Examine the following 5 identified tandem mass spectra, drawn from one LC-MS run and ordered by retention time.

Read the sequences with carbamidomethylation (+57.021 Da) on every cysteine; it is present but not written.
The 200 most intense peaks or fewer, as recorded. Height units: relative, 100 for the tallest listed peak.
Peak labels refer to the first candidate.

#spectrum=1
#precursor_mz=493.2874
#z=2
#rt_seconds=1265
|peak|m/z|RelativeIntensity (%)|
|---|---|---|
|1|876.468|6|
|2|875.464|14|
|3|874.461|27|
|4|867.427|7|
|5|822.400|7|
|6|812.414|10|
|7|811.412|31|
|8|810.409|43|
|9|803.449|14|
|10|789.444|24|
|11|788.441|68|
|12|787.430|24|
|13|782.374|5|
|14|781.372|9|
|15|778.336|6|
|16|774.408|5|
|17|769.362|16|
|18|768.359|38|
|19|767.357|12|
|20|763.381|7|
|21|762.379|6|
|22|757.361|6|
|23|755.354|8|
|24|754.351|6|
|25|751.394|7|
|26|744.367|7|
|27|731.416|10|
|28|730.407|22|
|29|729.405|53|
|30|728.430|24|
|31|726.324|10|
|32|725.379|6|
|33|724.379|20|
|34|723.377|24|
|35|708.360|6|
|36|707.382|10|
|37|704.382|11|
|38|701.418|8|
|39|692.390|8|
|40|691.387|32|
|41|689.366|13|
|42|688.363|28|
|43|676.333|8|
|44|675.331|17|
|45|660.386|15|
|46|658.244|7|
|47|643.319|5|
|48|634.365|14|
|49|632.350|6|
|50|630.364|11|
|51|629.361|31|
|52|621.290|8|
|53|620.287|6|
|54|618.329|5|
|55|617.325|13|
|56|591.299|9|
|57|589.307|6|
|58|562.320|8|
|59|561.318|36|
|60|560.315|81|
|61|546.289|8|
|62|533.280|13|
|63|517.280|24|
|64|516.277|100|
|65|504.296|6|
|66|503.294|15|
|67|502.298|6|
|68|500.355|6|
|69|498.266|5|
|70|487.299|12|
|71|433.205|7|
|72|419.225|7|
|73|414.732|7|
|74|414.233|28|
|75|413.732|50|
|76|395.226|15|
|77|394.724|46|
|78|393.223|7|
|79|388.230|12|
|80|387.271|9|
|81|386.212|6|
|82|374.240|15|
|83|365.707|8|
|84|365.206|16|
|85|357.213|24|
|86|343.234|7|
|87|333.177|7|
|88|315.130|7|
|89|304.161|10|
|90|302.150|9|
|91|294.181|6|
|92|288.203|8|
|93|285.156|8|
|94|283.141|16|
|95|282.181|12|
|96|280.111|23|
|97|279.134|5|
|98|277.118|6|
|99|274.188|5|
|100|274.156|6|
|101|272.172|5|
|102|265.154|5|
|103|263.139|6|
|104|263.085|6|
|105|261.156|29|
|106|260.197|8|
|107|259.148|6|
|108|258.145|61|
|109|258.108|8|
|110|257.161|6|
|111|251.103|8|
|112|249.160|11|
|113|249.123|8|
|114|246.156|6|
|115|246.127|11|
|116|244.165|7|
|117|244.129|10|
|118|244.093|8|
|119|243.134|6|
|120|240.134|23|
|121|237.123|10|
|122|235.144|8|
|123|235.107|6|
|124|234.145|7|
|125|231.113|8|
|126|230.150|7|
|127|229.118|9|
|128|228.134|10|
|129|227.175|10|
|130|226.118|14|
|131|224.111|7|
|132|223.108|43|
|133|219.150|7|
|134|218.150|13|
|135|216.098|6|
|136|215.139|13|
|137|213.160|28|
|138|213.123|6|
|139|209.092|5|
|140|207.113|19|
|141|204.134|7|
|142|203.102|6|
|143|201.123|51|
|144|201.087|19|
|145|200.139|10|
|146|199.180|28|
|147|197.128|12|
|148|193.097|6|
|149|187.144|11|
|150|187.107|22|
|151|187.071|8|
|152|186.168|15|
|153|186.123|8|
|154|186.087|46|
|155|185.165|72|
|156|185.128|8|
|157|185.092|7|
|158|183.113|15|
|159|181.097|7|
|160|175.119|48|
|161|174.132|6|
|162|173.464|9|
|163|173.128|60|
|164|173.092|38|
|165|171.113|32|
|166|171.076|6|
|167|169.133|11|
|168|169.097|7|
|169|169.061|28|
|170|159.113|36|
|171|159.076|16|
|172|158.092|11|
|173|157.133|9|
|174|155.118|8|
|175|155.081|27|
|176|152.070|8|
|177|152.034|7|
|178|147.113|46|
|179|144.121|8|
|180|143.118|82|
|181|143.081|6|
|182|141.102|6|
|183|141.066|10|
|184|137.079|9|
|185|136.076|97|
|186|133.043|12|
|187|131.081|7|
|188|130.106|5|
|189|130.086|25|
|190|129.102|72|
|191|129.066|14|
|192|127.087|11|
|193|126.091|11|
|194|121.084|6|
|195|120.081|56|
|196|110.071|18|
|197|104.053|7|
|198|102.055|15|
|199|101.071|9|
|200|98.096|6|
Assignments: [(147.113, "y1"), (234.145, "y2"), (419.225, "y4"), (516.277, "y5"), (629.361, "y6"), (728.430, "y7"), (258.145, "b3"), (357.213, "b4"), (129.102, "y1-H2O"), (130.086, "y1-NH3"), (498.266, "y5-H2O"), (240.134, "b3-H2O"), (230.150, "a3"), (101.071, "Q immonium"), (130.106, "y1-H2O isotope"), (259.148, "b3 isotope"), (517.280, "y5 isotope"), (630.364, "y6 isotope")]
What it could be:
  SGIVLPGQSK (0.90)
Molecular formula: C43H76N12O14
Theoretical neutral mass: 984.5604 Da
Probably mixed in: LSVADQLNK (2+, m/z 494.28): b2 201.123, y2 261.156, y3 374.240, y4 502.298, y5 617.325, y6 688.363, y7 787.430, y8 874.461

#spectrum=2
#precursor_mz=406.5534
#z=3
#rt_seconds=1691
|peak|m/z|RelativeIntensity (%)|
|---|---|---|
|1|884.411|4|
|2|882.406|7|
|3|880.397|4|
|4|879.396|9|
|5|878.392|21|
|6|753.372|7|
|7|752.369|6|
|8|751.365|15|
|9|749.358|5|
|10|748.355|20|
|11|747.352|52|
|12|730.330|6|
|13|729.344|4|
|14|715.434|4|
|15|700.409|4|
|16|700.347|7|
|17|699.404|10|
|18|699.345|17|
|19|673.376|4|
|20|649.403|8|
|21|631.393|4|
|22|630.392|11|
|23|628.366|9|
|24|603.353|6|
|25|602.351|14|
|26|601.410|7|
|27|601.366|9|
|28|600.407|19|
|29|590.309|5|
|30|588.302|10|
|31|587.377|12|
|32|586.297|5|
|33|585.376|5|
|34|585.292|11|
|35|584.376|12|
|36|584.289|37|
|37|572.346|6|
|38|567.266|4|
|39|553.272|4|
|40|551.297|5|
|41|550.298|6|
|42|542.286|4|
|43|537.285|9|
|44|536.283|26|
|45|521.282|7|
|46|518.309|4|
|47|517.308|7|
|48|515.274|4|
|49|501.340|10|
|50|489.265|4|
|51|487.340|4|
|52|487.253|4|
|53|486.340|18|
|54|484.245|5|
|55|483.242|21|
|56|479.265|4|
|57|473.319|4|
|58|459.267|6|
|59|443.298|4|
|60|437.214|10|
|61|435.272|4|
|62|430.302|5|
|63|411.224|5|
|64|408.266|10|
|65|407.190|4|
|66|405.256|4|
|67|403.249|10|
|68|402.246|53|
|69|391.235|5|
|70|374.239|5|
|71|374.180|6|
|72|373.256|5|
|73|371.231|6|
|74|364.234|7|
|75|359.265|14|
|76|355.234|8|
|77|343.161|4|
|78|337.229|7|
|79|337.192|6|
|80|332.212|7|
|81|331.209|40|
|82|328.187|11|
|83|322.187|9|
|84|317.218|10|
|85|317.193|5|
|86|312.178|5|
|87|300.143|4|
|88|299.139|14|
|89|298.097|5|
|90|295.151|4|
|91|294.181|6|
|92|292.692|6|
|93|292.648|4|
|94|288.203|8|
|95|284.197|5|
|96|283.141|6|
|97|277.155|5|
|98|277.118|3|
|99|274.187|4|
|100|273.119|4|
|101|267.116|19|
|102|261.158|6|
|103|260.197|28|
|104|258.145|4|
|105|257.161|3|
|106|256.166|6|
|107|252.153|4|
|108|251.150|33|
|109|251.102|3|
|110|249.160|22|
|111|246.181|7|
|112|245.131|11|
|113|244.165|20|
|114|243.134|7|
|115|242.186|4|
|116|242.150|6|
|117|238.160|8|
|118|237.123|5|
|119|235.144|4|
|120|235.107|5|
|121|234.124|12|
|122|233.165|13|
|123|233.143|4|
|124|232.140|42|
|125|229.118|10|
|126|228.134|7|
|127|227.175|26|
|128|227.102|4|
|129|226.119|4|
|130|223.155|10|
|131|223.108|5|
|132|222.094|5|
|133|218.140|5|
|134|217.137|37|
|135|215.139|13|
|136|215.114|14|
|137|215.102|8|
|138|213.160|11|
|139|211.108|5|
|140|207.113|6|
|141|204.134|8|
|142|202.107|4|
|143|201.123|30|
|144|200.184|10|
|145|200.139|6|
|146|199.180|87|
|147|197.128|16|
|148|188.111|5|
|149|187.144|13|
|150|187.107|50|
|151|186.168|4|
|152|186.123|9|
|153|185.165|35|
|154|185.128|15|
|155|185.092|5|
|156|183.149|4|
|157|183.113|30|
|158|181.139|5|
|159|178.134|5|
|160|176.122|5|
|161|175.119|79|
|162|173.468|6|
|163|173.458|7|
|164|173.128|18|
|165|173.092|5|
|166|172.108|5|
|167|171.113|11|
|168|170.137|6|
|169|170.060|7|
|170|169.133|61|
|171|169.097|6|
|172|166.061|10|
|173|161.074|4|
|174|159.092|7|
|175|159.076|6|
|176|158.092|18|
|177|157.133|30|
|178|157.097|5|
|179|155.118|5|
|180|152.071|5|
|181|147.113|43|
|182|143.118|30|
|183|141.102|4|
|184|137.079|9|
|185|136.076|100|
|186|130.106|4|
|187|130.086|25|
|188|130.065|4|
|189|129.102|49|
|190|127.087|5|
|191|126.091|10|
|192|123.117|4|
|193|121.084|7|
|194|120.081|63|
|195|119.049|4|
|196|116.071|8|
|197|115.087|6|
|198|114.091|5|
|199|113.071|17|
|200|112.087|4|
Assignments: [(175.119, "y1"), (312.178, "y2"), (483.242, "y4"), (584.289, "y5"), (292.648, "y5(2+)"), (747.352, "y6"), (374.180, "y6(2+)"), (878.392, "y7"), (227.175, "b2"), (158.092, "y1-NH3"), (295.151, "y2-NH3"), (567.266, "y5-NH3"), (729.344, "y6-H2O"), (730.330, "y6-NH3"), (199.180, "a2"), (273.119, "int. TGN"), (521.282, "int. LLMY"), (112.087, "R-NH3 immonium"), (136.076, "Y immonium"), (137.079, "Y immonium isotope"), (176.122, "y1 isotope"), (200.184, "a2 isotope"), (484.245, "y4 isotope"), (585.292, "y5 isotope"), (586.297, "y5 2nd isotope"), (748.355, "y6 isotope"), (749.358, "y6 2nd isotope"), (879.396, "y7 isotope"), (880.397, "y7 2nd isotope")]
What it could be:
  LLLMYTGNHR (0.99)
Molecular formula: C54H88N16O14S
Theoretical neutral mass: 1216.6387 Da

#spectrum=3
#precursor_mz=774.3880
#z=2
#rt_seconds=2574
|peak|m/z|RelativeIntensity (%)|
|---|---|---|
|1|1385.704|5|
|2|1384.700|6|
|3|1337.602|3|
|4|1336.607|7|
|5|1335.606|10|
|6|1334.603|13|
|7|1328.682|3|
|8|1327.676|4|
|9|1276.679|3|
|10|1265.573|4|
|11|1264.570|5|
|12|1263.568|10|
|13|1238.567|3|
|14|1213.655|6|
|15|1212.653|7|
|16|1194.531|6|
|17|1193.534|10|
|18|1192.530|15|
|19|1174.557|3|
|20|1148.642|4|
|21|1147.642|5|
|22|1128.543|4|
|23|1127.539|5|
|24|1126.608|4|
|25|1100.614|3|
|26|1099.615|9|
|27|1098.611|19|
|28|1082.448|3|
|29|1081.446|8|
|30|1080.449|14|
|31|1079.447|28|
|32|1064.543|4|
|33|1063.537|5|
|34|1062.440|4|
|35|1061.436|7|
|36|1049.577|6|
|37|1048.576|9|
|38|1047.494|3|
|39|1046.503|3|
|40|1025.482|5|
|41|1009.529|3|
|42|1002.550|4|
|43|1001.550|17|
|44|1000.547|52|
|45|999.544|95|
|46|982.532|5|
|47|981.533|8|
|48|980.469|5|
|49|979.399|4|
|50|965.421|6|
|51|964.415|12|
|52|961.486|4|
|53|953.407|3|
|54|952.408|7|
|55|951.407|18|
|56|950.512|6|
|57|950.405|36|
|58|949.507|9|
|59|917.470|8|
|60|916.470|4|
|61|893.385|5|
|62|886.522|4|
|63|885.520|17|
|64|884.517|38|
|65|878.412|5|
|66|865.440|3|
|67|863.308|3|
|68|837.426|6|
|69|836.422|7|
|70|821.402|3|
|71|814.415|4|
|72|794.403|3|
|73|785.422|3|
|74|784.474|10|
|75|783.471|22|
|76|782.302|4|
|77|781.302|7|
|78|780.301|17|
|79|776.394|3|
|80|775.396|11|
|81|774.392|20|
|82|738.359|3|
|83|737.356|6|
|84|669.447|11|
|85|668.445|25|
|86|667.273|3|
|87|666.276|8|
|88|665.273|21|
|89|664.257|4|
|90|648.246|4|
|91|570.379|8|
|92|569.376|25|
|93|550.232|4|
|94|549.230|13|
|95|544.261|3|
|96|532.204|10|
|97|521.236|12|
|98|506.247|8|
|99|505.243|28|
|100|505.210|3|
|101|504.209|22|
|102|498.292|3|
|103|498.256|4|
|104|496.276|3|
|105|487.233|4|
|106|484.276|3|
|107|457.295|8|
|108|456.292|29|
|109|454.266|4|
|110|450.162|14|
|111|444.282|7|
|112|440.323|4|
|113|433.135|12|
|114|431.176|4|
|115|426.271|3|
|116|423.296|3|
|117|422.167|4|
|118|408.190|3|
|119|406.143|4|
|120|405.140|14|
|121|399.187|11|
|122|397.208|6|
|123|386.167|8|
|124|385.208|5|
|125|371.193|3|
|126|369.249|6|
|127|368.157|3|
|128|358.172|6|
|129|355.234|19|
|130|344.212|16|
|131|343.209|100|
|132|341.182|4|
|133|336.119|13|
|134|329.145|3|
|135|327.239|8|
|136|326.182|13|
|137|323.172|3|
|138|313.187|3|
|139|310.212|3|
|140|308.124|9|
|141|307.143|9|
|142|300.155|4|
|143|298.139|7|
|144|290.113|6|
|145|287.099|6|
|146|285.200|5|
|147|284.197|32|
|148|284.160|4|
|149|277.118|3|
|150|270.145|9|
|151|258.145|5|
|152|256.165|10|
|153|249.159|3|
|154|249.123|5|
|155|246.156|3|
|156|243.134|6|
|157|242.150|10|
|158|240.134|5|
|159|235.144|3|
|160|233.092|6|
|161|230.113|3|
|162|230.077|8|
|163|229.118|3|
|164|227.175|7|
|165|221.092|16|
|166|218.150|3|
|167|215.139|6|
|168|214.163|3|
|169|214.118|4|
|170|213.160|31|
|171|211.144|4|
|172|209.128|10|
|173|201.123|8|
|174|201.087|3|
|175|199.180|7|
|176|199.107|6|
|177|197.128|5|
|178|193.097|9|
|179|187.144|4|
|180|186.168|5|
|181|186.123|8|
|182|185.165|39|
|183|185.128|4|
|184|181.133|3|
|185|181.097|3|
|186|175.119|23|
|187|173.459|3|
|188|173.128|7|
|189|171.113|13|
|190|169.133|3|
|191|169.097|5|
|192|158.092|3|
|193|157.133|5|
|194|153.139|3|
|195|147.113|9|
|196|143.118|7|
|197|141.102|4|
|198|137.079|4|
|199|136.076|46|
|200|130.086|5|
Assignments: [(175.119, "y1"), (246.156, "y2"), (343.209, "y3"), (456.292, "y4"), (569.376, "y5"), (668.445, "y6"), (783.471, "y7"), (884.517, "y8"), (999.544, "y9"), (1098.611, "y10"), (1212.653, "y11"), (1327.676, "y12"), (1384.700, "y13"), (221.092, "b2"), (336.119, "b3"), (450.162, "b4"), (549.230, "b5"), (664.257, "b6"), (979.399, "b9"), (158.092, "y1-NH3"), (326.182, "y3-NH3"), (981.533, "y9-H2O"), (433.135, "b4-NH3"), (532.204, "b5-NH3"), (863.308, "b8-NH3"), (193.097, "a2"), (308.124, "a3"), (422.167, "a4"), (521.236, "a5"), (951.407, "a9"), (774.392, "precursor(2+)"), (141.102, "int. PA-CO"), (169.097, "int. PA"), (185.165, "int. VI-CO"), (186.123, "int. NV-CO"), (199.180, "int. II-CO"), (211.144, "int. IP"), (213.160, "int. VI"), (214.118, "int. NV"), (227.175, "int. II"), (230.077, "int. DN"), (287.099, "int. GDN"), (329.145, "int. DNV"), (386.167, "int. GDNV"), (423.296, "int. VIIP"), (431.176, "int. VDTD"), (136.076, "Y immonium"), (137.079, "Y immonium isotope"), (186.168, "int. VI-CO isotope"), (214.163, "int. VI isotope"), (344.212, "y3 isotope"), (457.295, "y4 isotope"), (550.232, "b5 isotope"), (570.379, "y5 isotope"), (669.447, "y6 isotope"), (784.474, "y7 isotope"), (885.520, "y8 isotope"), (886.522, "y8 2nd isotope"), (952.408, "a9 isotope"), (953.407, "a9 2nd isotope"), (982.532, "y9-H2O isotope"), (1000.547, "y9 isotope"), (1001.550, "y9 2nd isotope"), (1002.550, "y9 3rd isotope"), (1099.615, "y10 isotope"), (1100.614, "y10 2nd isotope"), (1213.655, "y11 isotope"), (1328.682, "y12 isotope"), (1385.704, "y13 isotope")]
What it could be:
  YGDNVDTDVIIPAR (0.99)
Molecular formula: C67H106N18O24
Theoretical neutral mass: 1546.7627 Da

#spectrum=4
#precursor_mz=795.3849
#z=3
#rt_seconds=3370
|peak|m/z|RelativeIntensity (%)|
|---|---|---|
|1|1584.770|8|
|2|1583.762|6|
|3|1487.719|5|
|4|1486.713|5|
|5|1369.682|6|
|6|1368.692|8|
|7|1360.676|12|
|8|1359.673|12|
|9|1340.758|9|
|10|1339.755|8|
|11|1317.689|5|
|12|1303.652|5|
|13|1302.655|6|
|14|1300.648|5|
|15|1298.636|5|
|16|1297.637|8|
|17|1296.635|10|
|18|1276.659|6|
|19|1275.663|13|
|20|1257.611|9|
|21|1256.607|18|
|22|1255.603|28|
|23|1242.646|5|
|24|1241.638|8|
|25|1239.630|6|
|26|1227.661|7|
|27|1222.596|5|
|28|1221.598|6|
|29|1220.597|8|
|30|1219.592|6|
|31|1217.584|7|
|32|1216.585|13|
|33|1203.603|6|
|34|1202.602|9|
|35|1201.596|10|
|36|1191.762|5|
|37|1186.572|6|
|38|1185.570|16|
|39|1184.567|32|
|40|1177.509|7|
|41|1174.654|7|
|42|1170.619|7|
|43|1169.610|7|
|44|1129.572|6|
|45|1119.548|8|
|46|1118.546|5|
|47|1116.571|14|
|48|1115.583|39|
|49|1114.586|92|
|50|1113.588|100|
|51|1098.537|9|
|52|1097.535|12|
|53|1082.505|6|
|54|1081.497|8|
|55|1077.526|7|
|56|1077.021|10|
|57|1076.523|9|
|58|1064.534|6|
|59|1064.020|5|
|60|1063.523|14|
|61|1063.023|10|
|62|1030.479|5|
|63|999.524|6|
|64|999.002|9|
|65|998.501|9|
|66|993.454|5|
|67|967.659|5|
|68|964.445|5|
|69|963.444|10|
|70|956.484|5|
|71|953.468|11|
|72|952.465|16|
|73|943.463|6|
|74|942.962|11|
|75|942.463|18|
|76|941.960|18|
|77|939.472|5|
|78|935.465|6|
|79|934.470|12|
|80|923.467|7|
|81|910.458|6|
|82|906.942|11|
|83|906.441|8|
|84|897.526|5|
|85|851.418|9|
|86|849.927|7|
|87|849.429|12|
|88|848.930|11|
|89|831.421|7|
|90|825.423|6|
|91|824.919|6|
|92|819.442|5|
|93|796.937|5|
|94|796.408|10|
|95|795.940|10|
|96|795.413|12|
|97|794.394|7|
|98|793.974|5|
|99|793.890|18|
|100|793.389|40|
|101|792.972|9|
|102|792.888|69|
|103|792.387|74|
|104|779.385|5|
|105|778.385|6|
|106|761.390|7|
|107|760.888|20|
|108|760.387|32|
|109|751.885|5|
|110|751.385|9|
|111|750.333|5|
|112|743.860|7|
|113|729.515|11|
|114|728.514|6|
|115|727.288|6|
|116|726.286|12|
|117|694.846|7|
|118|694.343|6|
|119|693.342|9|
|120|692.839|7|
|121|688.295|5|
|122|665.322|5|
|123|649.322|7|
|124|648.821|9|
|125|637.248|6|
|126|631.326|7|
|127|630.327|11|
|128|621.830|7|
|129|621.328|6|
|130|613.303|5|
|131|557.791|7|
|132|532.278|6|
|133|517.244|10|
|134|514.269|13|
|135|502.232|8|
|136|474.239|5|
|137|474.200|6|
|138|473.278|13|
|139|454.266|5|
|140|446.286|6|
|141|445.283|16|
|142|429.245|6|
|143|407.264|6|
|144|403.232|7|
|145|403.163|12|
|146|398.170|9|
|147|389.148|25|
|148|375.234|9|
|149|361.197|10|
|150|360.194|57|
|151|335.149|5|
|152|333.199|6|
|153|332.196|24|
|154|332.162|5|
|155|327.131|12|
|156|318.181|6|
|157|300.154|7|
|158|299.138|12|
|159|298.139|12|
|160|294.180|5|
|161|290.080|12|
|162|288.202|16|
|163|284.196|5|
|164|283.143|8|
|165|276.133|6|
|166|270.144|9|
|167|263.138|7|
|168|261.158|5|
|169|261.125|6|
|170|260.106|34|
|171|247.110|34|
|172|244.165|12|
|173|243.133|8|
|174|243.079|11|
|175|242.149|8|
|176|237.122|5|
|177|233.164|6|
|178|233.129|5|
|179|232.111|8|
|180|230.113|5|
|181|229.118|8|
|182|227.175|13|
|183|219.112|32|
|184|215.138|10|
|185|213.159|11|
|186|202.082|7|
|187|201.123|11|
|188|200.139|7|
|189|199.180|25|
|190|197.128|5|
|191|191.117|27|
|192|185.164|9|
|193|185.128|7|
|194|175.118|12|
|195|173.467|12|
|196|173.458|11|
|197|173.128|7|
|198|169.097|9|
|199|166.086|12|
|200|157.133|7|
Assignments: [(175.118, "y1"), (375.234, "y3"), (1177.509, "y10"), (1486.713, "y13"), (743.860, "y13(2+)"), (1583.762, "y14"), (792.387, "y14(2+)"), (848.930, "y15(2+)"), (906.441, "y16(2+)"), (941.960, "y17(2+)"), (998.501, "y18(2+)"), (1063.023, "y19(2+)"), (260.106, "b2"), (389.148, "b3"), (502.232, "b4"), (688.295, "b6"), (237.122, "y4-NH3(2+)"), (760.387, "y14-CH4SO(2+)"), (232.111, "a2"), (474.239, "a4"), (760.888, "y14-CH4SO(2+) isotope"), (761.390, "y14-CH4SO(2+) 2nd isotope"), (792.888, "y14(2+) isotope"), (793.389, "y14(2+) 2nd isotope"), (793.890, "y14(2+) 3rd isotope"), (849.429, "y15(2+) isotope"), (849.927, "y15(2+) 2nd isotope"), (906.942, "y16(2+) isotope"), (942.463, "y17(2+) isotope"), (942.962, "y17(2+) 2nd isotope"), (943.463, "y17(2+) 3rd isotope"), (999.002, "y18(2+) isotope"), (1063.523, "y19(2+) isotope"), (1064.020, "y19(2+) 2nd isotope"), (1487.719, "y13 isotope"), (1584.770, "y14 isotope")]
What it could be:
  VCELADIPPVLHM[Oxidation]GSCVDISR (0.99)
Molecular formula: C100H166N28O33S3
Theoretical neutral mass: 2383.1334 Da

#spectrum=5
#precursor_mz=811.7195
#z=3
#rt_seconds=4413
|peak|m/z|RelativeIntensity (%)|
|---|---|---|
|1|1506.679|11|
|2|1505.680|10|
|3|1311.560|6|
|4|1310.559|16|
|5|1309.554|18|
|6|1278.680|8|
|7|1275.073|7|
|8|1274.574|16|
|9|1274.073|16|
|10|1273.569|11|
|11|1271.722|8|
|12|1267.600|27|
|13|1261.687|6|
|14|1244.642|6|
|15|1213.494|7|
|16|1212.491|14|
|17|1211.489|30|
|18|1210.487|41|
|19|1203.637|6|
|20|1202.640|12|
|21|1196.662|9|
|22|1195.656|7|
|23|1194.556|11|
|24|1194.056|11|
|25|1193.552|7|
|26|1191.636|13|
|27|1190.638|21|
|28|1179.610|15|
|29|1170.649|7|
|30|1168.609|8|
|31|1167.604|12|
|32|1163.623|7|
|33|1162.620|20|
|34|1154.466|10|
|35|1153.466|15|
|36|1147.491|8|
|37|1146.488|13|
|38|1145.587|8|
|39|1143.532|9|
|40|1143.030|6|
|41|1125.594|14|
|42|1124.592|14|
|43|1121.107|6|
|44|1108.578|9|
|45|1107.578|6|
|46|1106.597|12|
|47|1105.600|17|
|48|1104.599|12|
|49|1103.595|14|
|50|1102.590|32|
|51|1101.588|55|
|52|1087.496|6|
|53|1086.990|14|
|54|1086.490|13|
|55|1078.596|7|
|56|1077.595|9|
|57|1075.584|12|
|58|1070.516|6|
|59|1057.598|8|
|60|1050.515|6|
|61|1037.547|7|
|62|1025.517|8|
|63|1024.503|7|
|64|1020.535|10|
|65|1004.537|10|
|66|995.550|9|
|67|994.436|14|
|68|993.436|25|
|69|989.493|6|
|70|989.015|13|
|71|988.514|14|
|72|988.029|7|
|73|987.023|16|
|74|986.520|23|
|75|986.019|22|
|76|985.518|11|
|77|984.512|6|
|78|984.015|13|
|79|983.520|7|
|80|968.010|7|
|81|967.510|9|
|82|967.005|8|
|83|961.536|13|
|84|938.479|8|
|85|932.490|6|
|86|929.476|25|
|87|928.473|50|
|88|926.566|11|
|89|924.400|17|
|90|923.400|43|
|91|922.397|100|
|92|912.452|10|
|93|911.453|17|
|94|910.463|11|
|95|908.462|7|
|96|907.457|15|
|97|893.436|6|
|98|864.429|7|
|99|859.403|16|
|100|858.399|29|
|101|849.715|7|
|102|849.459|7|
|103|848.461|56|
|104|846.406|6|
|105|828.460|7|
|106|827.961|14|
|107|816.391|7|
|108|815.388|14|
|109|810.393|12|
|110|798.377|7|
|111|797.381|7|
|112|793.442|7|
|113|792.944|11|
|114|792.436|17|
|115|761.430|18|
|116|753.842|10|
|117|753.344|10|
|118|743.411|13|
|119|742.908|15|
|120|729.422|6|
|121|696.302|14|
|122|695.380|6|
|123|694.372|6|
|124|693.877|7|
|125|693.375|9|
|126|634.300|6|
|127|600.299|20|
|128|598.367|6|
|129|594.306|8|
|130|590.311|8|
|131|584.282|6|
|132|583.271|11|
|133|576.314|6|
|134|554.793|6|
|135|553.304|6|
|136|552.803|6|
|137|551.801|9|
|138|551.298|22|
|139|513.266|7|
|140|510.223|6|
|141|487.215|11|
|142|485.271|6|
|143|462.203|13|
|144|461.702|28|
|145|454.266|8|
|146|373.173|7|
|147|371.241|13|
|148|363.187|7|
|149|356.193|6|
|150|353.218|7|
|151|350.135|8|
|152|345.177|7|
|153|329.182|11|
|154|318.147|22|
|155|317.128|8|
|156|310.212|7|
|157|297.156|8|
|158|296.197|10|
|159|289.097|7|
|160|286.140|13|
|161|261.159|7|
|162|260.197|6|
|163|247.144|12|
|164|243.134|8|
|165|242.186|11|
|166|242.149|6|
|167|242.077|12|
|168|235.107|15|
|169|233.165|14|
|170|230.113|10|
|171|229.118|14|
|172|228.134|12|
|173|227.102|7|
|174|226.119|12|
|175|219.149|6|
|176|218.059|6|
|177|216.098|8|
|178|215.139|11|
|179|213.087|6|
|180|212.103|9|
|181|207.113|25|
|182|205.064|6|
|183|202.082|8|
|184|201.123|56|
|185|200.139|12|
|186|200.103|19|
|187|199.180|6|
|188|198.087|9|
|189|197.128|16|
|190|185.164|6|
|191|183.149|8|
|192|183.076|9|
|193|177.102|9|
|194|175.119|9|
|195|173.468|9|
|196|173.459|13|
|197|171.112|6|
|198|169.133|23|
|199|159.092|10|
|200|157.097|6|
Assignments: [(363.187, "y3"), (510.223, "y4"), (696.302, "y5"), (922.397, "y7"), (461.702, "y7(2+)"), (993.436, "y8"), (1153.466, "y9"), (1210.487, "y10"), (1309.554, "y11"), (1505.680, "y13"), (753.344, "y13(2+)"), (373.173, "b4"), (487.215, "b5"), (600.299, "b6"), (815.388, "b8"), (928.473, "b9"), (1025.517, "b10"), (1124.592, "b11"), (345.177, "y3-H2O"), (858.399, "y7-CH4SO"), (1146.488, "y10-CH4SO"), (242.077, "b3-H2O"), (583.271, "b6-NH3"), (797.381, "b8-H2O"), (910.463, "b9-H2O"), (911.453, "b9-NH3"), (1107.578, "b11-NH3"), (289.097, "int. GCA"), (296.197, "int. PVV"), (310.212, "int. LPV"), (317.128, "int. VGC"), (329.182, "int. ISQ"), (353.218, "int. PVVG"), (584.282, "int. PVVGCA"), (159.092, "W immonium"), (462.203, "y7(2+) isotope"), (753.842, "y13(2+) isotope"), (816.391, "b8 isotope"), (859.403, "y7-CH4SO isotope"), (912.452, "b9-NH3 isotope"), (923.400, "y7 isotope"), (924.400, "y7 2nd isotope"), (929.476, "b9 isotope"), (994.436, "y8 isotope"), (1125.594, "b11 isotope"), (1147.491, "y10-CH4SO isotope"), (1154.466, "y9 isotope"), (1211.489, "y10 isotope"), (1212.491, "y10 2nd isotope"), (1213.494, "y10 3rd isotope"), (1310.559, "y11 isotope"), (1311.560, "y11 2nd isotope"), (1506.679, "y13 isotope")]
What it could be:
  DSGLNISQLPVVGCAPEWM[Oxidation]SEK (0.99)
Molecular formula: C104H165N27O36S2
Theoretical neutral mass: 2432.1352 Da

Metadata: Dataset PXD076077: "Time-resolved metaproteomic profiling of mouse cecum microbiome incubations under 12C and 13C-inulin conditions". The protein sample was treated with trypsin for digestion. The instrument in this experiment was Orbitrap Fusion; ions were fragmented by HCD.